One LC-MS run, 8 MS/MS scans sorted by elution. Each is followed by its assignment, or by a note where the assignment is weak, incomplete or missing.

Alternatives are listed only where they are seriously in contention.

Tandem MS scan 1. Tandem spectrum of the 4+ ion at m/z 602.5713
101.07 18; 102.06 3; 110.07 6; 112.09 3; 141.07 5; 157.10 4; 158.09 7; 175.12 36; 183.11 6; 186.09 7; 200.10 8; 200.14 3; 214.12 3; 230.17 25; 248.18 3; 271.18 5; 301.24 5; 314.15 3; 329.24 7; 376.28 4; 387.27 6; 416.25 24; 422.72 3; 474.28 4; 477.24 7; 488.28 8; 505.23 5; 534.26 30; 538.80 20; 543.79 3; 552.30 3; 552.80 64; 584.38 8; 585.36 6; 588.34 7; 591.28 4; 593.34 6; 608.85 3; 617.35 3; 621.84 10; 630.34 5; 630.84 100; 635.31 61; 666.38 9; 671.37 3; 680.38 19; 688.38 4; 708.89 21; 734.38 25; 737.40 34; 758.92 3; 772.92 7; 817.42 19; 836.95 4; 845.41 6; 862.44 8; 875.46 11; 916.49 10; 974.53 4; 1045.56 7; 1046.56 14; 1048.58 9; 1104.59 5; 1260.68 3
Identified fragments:
175.12  y1 +R
477.24  y4 +SNT
534.26  y5 +G
635.31  y6 +T
734.38  y7 +V
862.44  y8 +Q
416.25  b3++ +[TMT6plex]-K[TMT6plex]ED
488.28  b5++ +GS
1104.59  b6 +E
552.80  b6++
1260.68  b8 +VG
630.84  b8++
680.38  b9++ +V
708.89  b10++ +G
737.40  b11++ +G
772.92  b12++ +A
836.95  b13++ +Q
158.09  y1-NH3
845.41  y8-NH3
422.72  y8-H2O++
543.79  b6-H2O++
621.84  b8-H2O++
671.37  b9-H2O++
157.10  internal-VG
186.09  internal-GGA
200.10  internal-AQ
214.12  internal-GVG
314.15  internal-GGAQ
101.07  Q immonium
102.06  E immonium
112.09  R-NH3 immonium
230.17  cleaved tag
Assignment: [TMT6plex]-K[TMT6plex]EDGSEVGVGGAQVTGSNTR as its M+1 isotope
Reliability: almost certain
Mods: a TMT 6/10/11-plex tag on the N-terminus and a TMT 6/10/11-plex tag on K1 | Backbone bonds with an ion: 13 of 19 | Residues the ladder does not order: K1-D3, G4-S5, V7-G8, S17-T19

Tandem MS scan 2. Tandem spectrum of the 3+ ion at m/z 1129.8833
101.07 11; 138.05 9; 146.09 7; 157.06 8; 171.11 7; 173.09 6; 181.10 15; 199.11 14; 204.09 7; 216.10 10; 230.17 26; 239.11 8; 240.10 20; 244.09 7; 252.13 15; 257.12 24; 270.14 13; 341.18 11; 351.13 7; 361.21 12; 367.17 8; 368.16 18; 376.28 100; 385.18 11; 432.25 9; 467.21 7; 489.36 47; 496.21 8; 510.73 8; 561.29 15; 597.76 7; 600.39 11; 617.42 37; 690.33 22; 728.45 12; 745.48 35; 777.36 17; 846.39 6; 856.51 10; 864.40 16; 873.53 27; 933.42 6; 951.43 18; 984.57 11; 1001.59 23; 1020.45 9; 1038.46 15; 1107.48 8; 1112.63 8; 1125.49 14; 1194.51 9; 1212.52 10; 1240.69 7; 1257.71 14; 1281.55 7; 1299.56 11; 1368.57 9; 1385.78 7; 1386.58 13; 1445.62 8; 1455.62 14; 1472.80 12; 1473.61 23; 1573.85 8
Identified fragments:
376.28  y1 +K[TMT6plex]
489.36  y2 +L
617.42  y3 +Q
745.48  y4 +Q
873.53  y5 +Q
1001.59  y6 +Q
1257.71  y8 +QQ
1385.78  y9 +Q
1472.80  y10 +S
1573.85  y11 +T
361.21  b1 +[TMT6plex]-M
432.25  b2 +A
561.29  b3 +E
690.33  b4 +E
777.36  b5 +S
864.40  b6 +S
951.43  b7 +S
1038.46  b8 +S
1125.49  b9 +S
1212.52  b10 +S
1299.56  b11 +S
1386.58  b12 +S
1473.61  b13 +S
600.39  y3-NH3
728.45  y4-NH3
856.51  y5-NH3
984.57  y6-NH3
1112.63  y7-NH3
1240.69  y8-NH3
846.39  b6-H2O
933.42  b7-H2O
1020.45  b8-H2O
1107.48  b9-H2O
1194.51  b10-H2O
1281.55  b11-H2O
1368.57  b12-H2O
1455.62  b13-H2O
1445.62  a13
171.11  internal-PT-CO
173.09  internal-TA
181.10  internal-PT-H2O
199.11  internal-PT
216.10  internal-SQ
252.13  internal-PTA-H2O
257.12  internal-QQ
270.14  internal-PTA
341.18  internal-PTAA
385.18  internal-QQQ
101.07  Q immonium
230.17  cleaved tag
Assignment: [TMT6plex]-MAEESSSSSSSSSPTAATSQQQQQQQLK[TMT6plex] as its M+1 isotope
Reliability: almost certain
Mods: a TMT 6/10/11-plex tag on the N-terminus and a TMT 6/10/11-plex tag on K28 | Backbone bonds with an ion: 23 of 27 | Residues the ladder does not order: P14-A17

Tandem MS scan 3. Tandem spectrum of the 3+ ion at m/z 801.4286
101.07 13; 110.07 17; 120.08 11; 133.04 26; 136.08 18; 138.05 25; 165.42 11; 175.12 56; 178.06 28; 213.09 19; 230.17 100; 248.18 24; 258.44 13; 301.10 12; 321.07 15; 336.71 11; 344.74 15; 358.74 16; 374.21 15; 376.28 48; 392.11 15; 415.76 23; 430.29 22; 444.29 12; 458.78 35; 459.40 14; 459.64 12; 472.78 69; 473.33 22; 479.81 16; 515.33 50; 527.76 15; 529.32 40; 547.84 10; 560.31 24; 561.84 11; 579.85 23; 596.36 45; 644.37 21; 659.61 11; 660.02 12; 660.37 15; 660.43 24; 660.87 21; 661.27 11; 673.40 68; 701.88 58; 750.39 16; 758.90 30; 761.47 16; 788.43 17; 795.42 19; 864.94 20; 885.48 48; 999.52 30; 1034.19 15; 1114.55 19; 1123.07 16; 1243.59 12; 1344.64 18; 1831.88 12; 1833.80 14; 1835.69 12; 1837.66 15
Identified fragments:
175.12  y1 +R
374.21  y3 +AQ
560.31  y5 +SV
673.40  y6 +L
788.43  y7 +D
885.48  y8 +P
999.52  y9 +N
1114.55  y10 +D
1243.59  y11 +E
1344.64  y12 +T
358.74  b2++ +[TMT6plex]-K[TMT6plex]E
415.76  b3++ +N
472.78  b4++ +N
529.32  b5++ +L
579.85  b6++ +T
644.37  b7++ +E
701.88  b8++ +D
758.90  b9++ +N
864.94  b11++ +PD
750.39  b9-NH3++
795.42  precursor-NH3+++
213.09  internal-PD
101.07  Q immonium
230.17  cleaved tag
Assignment: [TMT6plex]-K[TMT6plex]ENNLTEDNPDLSVAQR as its M+1 isotope
Reliability: almost certain
Mods: a TMT 6/10/11-plex tag on the N-terminus and a TMT 6/10/11-plex tag on K1 | Backbone bonds with an ion: 13 of 16 | Residues the ladder does not order: K1-E2, S13-V14, A15-Q16

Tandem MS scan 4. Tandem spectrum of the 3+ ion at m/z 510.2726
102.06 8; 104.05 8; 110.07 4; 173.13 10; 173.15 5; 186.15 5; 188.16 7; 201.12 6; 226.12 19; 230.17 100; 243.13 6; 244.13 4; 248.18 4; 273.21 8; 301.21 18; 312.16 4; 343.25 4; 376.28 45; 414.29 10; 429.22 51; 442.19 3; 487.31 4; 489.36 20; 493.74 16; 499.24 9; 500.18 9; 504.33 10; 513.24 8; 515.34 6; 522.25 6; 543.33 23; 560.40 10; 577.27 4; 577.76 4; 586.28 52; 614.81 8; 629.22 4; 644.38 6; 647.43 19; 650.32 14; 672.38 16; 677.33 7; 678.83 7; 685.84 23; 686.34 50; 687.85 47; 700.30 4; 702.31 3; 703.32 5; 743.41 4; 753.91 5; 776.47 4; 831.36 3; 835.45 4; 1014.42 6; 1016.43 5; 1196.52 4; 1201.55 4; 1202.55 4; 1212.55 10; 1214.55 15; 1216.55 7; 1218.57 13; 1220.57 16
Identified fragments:
376.28  y1 +K[TMT6plex]
504.33  y2 +Q
429.22  y5++ +AME[Cation:Na]
493.74  y6++ +E
614.81  y8++ +LE
301.21  b1 +[TMT6plex]-A
414.29  b2 +L
543.33  b3 +E
672.38  b4 +E
743.41  b5 +A
487.31  y2-NH3
273.21  a1
515.34  a3
644.38  a4
102.06  E immonium
104.05  M immonium
230.17  cleaved tag
Assignment: [TMT6plex]-ALEEAMEQK[TMT6plex] and a sodium ion in place of a proton (+21.982 Da), position not fixed by the fragments
Reliability: highly likely

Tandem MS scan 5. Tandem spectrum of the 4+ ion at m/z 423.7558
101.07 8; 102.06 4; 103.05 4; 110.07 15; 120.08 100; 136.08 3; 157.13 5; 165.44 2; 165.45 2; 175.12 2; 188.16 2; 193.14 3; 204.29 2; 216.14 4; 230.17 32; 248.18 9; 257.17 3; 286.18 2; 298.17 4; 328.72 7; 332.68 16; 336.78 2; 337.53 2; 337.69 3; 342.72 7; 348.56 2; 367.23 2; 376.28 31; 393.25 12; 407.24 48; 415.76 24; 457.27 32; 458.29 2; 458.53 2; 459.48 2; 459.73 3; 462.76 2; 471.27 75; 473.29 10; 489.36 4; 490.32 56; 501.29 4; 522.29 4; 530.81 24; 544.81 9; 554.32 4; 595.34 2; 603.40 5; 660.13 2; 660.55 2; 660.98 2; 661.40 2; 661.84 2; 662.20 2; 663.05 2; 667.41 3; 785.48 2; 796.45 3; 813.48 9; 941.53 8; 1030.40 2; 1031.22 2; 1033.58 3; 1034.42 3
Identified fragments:
376.28  y1 +K[TMT6plex]
490.32  y2 +N
603.40  y3 +I
286.18  b3++ +[TMT6plex]-RQG
342.72  b4++ +L
813.48  b5 +E
407.24  b5++
941.53  b6 +Q
471.27  b6++
544.81  b7++ +F
473.29  y2-NH3
367.23  y4-NH3++
554.32  b3-NH3
667.41  b4-NH3
796.45  b5-NH3
462.76  b6-NH3++
785.48  a5
101.07  Q immonium
102.06  E immonium
120.08  F immonium
230.17  cleaved tag
Assignment: [TMT6plex]-RQGLEQFINK[TMT6plex] as its M+1 isotope
Reliability: almost certain
Mods: a TMT 6/10/11-plex tag on the N-terminus and a TMT 6/10/11-plex tag on K10 | Backbone bonds with an ion: 7 of 9 | Residues the ladder does not order: R1-G3

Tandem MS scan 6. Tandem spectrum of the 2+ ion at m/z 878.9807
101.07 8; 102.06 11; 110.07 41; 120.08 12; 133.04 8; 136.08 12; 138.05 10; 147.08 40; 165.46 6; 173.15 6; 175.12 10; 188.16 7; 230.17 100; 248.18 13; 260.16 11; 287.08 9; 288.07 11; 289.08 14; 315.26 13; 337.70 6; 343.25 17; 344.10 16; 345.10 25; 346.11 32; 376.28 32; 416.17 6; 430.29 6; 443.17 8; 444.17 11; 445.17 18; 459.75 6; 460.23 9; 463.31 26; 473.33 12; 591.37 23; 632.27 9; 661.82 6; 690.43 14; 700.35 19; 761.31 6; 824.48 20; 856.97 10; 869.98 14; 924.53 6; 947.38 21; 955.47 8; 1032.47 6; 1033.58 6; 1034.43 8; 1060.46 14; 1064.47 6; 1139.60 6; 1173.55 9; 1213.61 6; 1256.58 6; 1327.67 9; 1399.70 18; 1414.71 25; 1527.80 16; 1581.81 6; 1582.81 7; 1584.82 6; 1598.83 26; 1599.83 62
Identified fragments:
376.28  y1 +K[TMT6plex]
1139.60  y8
1327.67  y10 +ST
1414.71  y11 +S
343.25  b1 +[TMT6plex]-L
430.29  b2 +S
955.47  b6
315.26  a1
869.98  precursor-H2O++
101.07  Q immonium
230.17  cleaved tag
Assignment: [TMT6plex]-LSSTWEGIQAGK[TMT6plex], carrying a sodium ion in place of a proton (+21.982 Da) at an undetermined site
Reliability: about even

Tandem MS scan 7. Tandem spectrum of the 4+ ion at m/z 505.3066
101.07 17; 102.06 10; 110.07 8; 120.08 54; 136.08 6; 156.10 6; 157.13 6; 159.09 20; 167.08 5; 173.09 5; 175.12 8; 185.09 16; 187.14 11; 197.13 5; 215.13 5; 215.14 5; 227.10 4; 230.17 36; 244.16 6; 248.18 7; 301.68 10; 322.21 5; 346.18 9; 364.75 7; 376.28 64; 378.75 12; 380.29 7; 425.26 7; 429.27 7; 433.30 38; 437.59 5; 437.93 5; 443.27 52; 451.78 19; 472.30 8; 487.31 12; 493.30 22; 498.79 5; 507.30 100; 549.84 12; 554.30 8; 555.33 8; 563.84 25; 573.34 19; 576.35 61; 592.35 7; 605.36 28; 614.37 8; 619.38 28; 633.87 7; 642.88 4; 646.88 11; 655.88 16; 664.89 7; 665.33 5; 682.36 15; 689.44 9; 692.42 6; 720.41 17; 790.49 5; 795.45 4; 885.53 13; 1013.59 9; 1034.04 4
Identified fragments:
376.28  y1 +K[TMT6plex]
576.35  y3 +AE
689.44  y4 +L
790.49  y5 +T
322.21  b4++
378.75  b5++ +I
885.53  b6 +E
443.27  b6++
1013.59  b7 +Q
507.30  b7++
563.84  b8++ +L
614.37  b9++ +T
664.89  b10++ +T
487.31  y2-H2O
244.16  y2-H2O++
498.79  b7-NH3++
555.33  b8-NH3++
605.36  b9-H2O++
655.88  b10-H2O++
187.14  internal-LT-CO
197.13  internal-LT-H2O
215.14  internal-LT
429.27  internal-LTTL
101.07  Q immonium
102.06  E immonium
230.17  cleaved tag
Assignment: [TMT6plex]-RGLSIEQLTTLAEK[TMT6plex] as its M+1 isotope
Reliability: almost certain
Mods: a TMT 6/10/11-plex tag on the N-terminus and a TMT 6/10/11-plex tag on K14 | Backbone bonds with an ion: 9 of 13 | Residues the ladder does not order: R1-S4, A12-E13

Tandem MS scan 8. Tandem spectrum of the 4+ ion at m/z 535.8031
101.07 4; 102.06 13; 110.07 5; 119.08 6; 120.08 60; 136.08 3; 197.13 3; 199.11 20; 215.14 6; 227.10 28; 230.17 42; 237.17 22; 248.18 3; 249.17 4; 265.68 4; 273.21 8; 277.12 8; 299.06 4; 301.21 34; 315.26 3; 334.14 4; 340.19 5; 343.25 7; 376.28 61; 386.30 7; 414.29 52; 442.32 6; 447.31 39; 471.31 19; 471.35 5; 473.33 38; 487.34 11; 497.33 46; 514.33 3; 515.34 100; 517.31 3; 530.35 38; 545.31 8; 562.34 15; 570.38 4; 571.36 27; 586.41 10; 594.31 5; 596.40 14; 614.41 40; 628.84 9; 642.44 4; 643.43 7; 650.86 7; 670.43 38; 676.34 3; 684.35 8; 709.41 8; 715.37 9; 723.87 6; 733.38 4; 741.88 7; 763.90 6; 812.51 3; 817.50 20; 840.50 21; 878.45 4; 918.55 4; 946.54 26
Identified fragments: none
Assignment: unidentified

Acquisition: Organism of origin: Mus musculus. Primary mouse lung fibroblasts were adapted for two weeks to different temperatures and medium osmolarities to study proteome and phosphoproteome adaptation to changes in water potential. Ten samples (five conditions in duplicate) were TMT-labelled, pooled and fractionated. Conditions of this sample: material: primary lung fibroblasts; tmt channels: control, hypoosmotic, hyperosmotic, low temperature, high temperature (duplicates) mixed in one run. Proteolytic enzyme: trypsin. Recorded with HCD fragmentation (instrument: Q Exactive).